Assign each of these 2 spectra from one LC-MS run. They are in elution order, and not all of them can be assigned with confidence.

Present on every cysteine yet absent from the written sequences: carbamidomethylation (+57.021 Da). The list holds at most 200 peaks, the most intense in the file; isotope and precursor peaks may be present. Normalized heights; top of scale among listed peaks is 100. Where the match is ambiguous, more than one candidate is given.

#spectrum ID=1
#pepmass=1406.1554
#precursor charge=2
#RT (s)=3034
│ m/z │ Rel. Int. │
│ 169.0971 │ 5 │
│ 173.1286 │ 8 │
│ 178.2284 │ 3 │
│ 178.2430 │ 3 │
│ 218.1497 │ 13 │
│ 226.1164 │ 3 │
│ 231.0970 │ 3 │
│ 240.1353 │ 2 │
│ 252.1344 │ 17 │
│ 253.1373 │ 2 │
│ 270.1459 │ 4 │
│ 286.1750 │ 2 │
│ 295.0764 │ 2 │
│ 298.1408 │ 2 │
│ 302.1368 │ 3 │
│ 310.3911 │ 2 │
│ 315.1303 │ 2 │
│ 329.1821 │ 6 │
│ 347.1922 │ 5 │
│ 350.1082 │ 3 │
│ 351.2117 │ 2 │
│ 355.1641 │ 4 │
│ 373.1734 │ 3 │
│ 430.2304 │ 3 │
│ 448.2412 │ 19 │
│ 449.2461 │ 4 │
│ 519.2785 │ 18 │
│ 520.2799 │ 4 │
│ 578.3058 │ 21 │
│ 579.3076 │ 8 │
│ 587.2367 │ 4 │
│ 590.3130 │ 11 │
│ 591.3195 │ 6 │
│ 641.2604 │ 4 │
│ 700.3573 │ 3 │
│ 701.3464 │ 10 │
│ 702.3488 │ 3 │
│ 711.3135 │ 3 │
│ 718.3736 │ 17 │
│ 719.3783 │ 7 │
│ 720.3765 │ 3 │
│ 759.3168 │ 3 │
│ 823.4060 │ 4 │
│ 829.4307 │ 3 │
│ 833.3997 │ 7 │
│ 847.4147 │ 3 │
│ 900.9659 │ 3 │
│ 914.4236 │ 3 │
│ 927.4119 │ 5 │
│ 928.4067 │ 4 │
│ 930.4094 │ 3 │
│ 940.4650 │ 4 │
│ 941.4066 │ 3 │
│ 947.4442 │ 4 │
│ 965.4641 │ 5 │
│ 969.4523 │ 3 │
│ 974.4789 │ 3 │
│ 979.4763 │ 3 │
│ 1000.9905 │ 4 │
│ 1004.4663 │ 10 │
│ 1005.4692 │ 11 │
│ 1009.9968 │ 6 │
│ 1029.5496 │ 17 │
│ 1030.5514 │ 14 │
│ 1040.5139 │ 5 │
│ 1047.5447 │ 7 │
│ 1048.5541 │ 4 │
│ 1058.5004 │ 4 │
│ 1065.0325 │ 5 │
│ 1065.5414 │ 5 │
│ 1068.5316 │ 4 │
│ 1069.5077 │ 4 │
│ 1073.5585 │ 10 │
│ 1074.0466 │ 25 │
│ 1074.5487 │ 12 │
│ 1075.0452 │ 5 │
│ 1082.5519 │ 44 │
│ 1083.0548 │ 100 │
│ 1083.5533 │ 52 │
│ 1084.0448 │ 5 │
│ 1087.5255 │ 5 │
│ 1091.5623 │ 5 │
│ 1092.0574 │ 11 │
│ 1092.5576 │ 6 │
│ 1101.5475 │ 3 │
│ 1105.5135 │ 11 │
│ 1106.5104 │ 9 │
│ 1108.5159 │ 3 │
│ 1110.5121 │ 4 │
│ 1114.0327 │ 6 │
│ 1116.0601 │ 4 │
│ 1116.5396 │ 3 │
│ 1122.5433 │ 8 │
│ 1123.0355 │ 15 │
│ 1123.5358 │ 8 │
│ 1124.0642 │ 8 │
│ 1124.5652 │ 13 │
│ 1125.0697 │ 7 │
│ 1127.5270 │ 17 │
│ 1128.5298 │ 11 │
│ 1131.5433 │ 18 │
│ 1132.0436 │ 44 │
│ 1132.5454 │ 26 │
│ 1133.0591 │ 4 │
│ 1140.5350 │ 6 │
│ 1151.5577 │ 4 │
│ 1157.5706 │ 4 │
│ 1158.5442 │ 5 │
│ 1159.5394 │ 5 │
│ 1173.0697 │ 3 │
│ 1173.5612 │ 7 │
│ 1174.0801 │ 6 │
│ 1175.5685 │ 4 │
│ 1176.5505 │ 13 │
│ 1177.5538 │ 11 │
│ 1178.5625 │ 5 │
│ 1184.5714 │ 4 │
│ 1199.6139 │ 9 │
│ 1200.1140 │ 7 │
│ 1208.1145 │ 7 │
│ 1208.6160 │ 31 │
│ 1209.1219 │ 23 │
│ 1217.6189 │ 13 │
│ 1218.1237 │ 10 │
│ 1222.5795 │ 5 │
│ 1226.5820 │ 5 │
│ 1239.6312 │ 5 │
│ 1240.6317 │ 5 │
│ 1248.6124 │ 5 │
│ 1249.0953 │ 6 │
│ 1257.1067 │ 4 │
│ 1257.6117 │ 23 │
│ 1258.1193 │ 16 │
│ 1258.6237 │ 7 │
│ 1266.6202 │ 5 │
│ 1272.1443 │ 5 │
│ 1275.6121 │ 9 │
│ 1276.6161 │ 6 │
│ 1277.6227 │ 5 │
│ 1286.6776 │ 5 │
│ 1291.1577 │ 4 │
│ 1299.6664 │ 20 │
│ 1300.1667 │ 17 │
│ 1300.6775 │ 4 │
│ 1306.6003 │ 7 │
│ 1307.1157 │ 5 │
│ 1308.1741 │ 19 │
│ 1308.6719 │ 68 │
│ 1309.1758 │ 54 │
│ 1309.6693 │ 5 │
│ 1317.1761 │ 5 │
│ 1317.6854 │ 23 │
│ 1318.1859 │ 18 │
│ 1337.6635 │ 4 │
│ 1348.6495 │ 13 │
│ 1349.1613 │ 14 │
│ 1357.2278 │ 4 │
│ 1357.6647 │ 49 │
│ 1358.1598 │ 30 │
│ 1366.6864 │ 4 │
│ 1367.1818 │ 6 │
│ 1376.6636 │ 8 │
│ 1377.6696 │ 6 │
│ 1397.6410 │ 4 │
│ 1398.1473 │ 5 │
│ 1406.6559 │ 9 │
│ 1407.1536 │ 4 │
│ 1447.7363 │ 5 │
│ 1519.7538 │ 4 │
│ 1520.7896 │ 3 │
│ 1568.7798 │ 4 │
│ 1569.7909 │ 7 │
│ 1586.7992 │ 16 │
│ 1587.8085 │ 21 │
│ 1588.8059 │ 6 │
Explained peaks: 218.1497 is y2 +AK, 347.1922 is y3 +E, 448.2412 is y4 +T, 519.2785 is y5 +A, 590.3130 is y6 +A, 718.3736 is y7 +Q, 833.3997 is y8 +D, 947.4442 is y9 +N, 1004.4663 is y10 +G, 1105.5135 is y11 +T, 1176.5505 is y12 +A, 1275.6121 is y13 +V, 1376.6636 is y14 +T, 1586.7992 is y16 +PL, 1131.5433 is y22++, 1058.5004 is b10, 329.1821 is y3-H2O, 430.2304 is y4-H2O, 700.3573 is y7-H2O, 701.3464 is y7-NH3, 930.4094 is y9-NH3, 1158.5442 is y12-H2O, 1257.6117 is y13-H2O, 1568.7798 is y16-H2O, 1082.5519 is y22-H3PO4++, 1122.5433 is y22-H2O++, 1123.0355 is y22-NH3++, 1173.0697 is y23-H2O++, 1173.5612 is y23-NH3++, 1257.1067 is y25-H2O++, 1127.5270 is b11-H3PO4, 1337.6635 is b13-H3PO4, 1397.6410 is p-NH3++, 252.1344 is int PAT-H2O, 270.1459 is int PAT, 302.1368 is int ATE, 315.1303 is int DQA, 351.2117 is int PPR, 373.1734 is int AATE, 253.1373 is int PAT-H2O isotope, 449.2461 is y4 isotope, 520.2799 is y5 isotope, 591.3195 is y6 isotope, 702.3488 is y7-NH3 isotope, 719.3783 is y7 isotope, 720.3765 is y7 2nd isotope, 1005.4692 is y10 isotope, 1083.0548 is y22-H3PO4++ isotope, 1083.5533 is y22-H3PO4++ 2nd isotope, 1106.5104 is y11 isotope, 1123.5358 is y22-NH3++ isotope, 1128.5298 is b11-H3PO4 isotope, 1132.0436 is y22++ isotope, 1132.5454 is y22++ 2nd isotope, 1159.5394 is y12-H2O isotope, 1177.5538 is y12 isotope, 1178.5625 is y12 2nd isotope, 1258.6237 is y13-H2O isotope, 1276.6161 is y13 isotope, 1277.6227 is y13 2nd isotope, 1377.6696 is y14 isotope, 1398.1473 is p-NH3++ isotope, 1569.7909 is y16-H2O isotope, 1587.8085 is y16 isotope, 1588.8059 is y16 2nd isotope
Candidates, best first:
  T(ph)VPATPPRTGS(ph)PLTVATGNDQAATEAK | 80%
  TVPAT(ph)PPRTGS(ph)PLTVATGNDQAATEAK | 15%
Localization is not certain.
Protein: SH3-containing GRB2-like protein 3-interacting protein 1 (Sgip1, Q8VD37)

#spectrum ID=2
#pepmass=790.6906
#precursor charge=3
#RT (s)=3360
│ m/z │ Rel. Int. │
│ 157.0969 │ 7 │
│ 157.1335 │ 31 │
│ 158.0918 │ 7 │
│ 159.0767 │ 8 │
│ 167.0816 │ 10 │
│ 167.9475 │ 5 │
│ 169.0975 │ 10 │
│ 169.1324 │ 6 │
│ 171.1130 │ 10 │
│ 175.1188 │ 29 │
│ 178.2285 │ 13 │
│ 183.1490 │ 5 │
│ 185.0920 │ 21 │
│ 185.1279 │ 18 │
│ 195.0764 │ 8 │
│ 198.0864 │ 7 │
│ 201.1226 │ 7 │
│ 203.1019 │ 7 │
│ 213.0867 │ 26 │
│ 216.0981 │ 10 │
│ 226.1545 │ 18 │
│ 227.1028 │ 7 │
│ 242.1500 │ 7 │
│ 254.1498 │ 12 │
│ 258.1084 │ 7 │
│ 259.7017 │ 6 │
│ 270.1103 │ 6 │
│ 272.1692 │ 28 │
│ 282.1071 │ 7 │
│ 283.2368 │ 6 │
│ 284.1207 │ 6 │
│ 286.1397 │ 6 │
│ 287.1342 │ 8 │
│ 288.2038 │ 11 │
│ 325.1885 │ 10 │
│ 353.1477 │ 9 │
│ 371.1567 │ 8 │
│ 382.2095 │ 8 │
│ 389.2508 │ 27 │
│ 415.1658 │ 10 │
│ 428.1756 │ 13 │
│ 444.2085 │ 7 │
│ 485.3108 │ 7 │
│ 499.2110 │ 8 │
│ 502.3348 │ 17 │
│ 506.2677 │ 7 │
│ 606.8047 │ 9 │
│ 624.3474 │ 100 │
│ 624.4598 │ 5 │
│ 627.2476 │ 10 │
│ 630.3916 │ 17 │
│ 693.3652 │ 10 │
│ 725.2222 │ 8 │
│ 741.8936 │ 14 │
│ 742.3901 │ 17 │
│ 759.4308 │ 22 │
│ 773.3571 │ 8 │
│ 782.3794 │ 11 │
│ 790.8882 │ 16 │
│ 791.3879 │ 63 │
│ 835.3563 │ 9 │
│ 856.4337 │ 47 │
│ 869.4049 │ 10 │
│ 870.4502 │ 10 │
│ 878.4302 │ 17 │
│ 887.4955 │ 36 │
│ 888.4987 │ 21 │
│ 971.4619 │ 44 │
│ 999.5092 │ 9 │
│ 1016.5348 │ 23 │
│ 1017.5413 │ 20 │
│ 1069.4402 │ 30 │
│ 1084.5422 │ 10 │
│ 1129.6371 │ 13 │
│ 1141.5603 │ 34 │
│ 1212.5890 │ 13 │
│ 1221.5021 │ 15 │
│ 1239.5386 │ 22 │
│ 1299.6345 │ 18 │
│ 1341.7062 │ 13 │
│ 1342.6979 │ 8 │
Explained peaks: 175.1188 is y1 +R, 288.2038 is y2 +I, 389.2508 is y3 +T, 502.3348 is y4 +L, 630.3916 is y5 +Q, 759.4308 is y6 +E, 887.4955 is y7 +Q, 1016.5348 is y8 +E, 1129.6371 is y9 +L, 1341.7062 is y11 +PD, 158.0918 is y1-NH3, 485.3108 is y4-NH3, 999.5092 is y8-NH3, 878.4302 is y15-H3PO4++, 213.0867 is b2-H2O, 371.1567 is b4-H2O, 428.1756 is b5-H2O, 499.2110 is b6-H2O, 203.1019 is a2, 198.0864 is int TGG-H2O, 216.0981 is int TGG, 287.1342 is int TGGA, 725.2222 is int PTM(ox)S(ph)PD, 888.4987 is y7 isotope, 1017.5413 is y8 isotope, 1342.6979 is y11 isotope
Candidates, best first:
  ETTGGAPTM(ox)S(ph)PDLEQEQLTIR | 80%
  ETTGGAPT(ph)M(ox)SPDLEQEQLTIR | 15%
Localization is not certain.
Protein: Reticulon-3 (Rtn3, Q9ES97)

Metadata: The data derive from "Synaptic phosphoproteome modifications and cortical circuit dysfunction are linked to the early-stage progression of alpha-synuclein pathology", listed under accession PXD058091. Sample origin: Mus musculus. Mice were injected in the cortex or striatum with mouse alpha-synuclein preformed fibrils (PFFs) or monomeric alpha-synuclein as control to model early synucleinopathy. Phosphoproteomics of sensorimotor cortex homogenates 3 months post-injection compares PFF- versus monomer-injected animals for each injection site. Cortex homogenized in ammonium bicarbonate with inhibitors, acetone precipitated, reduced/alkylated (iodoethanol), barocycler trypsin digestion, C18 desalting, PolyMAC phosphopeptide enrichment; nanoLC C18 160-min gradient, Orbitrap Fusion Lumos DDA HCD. Sample conditions: strain: C57; material: sensorimotor cortex homogenate; treatment: monomeric alpha-synuclein (control); time: 3 months post-injection; extract: phosphopeptide enrichment (PolyMAC). Proteolytic enzyme: trypsin. Fragmentation: HCD; instrument: Orbitrap Fusion Lumos.